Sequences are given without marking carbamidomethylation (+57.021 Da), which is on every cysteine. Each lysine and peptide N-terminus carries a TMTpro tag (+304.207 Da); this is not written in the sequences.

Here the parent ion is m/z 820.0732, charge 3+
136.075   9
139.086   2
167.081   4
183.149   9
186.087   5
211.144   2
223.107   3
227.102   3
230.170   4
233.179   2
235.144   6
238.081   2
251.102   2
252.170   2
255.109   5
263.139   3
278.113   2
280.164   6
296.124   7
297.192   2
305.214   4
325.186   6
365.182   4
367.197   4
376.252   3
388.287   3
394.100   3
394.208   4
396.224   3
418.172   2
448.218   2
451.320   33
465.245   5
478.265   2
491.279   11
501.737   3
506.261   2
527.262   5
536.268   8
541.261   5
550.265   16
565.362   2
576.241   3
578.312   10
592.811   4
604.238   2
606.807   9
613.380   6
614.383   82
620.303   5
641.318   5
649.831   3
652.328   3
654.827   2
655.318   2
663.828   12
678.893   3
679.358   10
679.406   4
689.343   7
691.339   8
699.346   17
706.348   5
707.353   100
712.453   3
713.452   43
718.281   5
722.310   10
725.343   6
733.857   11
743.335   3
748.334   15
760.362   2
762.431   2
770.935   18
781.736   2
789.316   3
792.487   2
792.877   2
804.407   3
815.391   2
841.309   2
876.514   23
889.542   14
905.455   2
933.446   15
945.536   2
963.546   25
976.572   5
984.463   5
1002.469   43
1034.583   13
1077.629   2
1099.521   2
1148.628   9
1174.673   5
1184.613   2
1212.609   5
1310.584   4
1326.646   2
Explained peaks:
y1 +K 451.320
y2 +Y 614.383
y3 +V 713.452
y4 +Y 876.514
y5 +S 963.546
y6 +A 1034.583
y7 +N 1148.628
y14^2+ 984.463
b1 +A 376.252
b2 +D 491.279
b3 +S 578.312
b4 +E 707.353
b5 +P 804.407
b6 +E 933.446
b9 +S[Phospho]PL 1310.584
y5-H2O 945.536
b4-H2O 689.343
b7-H3PO4 1002.469
b8-H3PO4 1099.521
b9-H3PO4 1212.609
b10-H3PO4 1326.646
a4 679.358
a6 905.455
PL-CO internal 183.149
NA internal 186.087
PL internal 211.144
SY-CO internal 223.107
EP internal 227.102
YV-CO internal 235.144
SY internal 251.102
YV internal 263.139
PLN internal 325.186
PES[Phospho] internal 394.100
PLNA internal 396.224
PES[Phospho]PL internal 604.238
PES[Phospho]PLN internal 718.281
Y immonium 136.075
whole tag 305.214
Peptide call: ADSEPES[Phospho]PLNASYVYK, probability 0.99
Modifications: phosphorylation on S7 | Molecular formula: C94[13C]14H167N20[15N]4O38P | Theoretical neutral mass: 2457.1962 Da | Cleavages seen: 13 of 15 | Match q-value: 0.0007 | Organism: Homo sapiens | Order taken from the database: S7-L9

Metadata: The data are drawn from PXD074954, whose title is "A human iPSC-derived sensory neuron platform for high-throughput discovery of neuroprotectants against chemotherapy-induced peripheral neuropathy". Sample: Homo sapiens. Sample details: run type: fraction series; extract: Fe-NTA phosphopeptide enrichment; fraction: 14. Proteins were subjected to digestion with trypsin. Fragmentation by HCD; spectra measured on Orbitrap Ascend.